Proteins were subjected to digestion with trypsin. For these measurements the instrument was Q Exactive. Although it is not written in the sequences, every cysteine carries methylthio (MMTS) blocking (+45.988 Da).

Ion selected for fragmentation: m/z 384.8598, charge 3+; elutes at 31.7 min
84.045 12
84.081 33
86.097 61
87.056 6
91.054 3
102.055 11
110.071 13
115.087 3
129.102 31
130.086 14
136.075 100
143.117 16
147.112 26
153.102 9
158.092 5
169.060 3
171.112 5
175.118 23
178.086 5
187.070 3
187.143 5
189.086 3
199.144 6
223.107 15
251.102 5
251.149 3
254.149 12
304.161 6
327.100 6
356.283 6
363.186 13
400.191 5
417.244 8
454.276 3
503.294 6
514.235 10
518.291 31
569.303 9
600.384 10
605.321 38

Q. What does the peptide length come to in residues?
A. A total of 9 residues.

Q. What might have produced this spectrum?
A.
- RNENYISEK, probability 95%

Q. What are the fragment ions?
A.
imm Y 136.075
imm L/I 86.097
imm K-NH3 84.081
y1-H2O 129.102
y1 147.112
y1-NH3 130.086
y3 363.186
imm E-H2O 84.045
imm E 102.055
b4 514.235
imm N 87.056
b3 400.191

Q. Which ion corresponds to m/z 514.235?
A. It is b4 at m/z 514.235: the first 4 residues (RNEN), charge 1+.

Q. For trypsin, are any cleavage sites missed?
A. Yes, 1: after R1.